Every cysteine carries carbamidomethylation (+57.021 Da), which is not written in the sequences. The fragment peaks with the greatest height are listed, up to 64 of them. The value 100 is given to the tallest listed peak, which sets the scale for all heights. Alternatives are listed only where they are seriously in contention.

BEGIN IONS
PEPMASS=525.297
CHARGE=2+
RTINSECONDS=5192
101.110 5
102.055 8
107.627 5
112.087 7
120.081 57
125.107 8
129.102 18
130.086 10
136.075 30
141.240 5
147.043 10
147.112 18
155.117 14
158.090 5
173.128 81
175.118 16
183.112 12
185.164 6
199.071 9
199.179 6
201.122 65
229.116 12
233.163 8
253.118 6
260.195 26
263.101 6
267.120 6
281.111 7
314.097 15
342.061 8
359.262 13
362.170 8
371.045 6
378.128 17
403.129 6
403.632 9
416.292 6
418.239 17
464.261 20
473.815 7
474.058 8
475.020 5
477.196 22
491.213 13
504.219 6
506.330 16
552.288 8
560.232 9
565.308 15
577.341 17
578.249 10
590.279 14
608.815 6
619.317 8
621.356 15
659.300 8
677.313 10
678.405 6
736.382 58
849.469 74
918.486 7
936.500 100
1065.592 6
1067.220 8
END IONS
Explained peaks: y1+ (147.112) | y2+ (260.195) | y3+ (359.262) | y4+ (506.330) | y5+ (621.356) | y6+ (736.382) | y7+ (849.469) | y8+ (936.500) | b2+ (201.122) | y1-H2O+ (129.102) | y1-NH3+ (130.086) | y8-H2O+ (918.486) | b2-H2O+ (183.112) | a2+ (173.128) | int(LN(deam)) (229.116) | int(DF) (263.101) | int(DFV) (362.170) | int(N(deam)DF) (378.128) | int(N(deam)DFV) (477.196) | int(LN(deam)DF) (491.213) | immonium F (120.081)
Putative IDs: {"LSLN(deam)DFVIK": "firm"}
Modified residues: deamidation on N4 | Explained intensity: 62% | Cleavages seen: 8 of 8 | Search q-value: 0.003 | Precursor neutral mass: 1048.579 Da | Order not shown by the fragments: none

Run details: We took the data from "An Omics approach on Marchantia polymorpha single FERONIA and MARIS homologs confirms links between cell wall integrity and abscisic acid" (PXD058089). Organism(s): Marchantia polymorpha. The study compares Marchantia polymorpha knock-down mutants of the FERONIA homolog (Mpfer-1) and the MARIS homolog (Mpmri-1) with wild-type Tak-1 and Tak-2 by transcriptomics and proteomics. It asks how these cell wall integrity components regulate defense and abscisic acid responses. Recorded for this sample: run type: fraction series; material: thallus with rhizoids; pooled conditions: Tak-1, Tak-2, Mpfer-1, Mpmri-1; extract: strong cation exchange fractionation; fraction: SCX fraction 7. Digested with trypsin. Run on Q Exactive Plus, fragmented with HCD.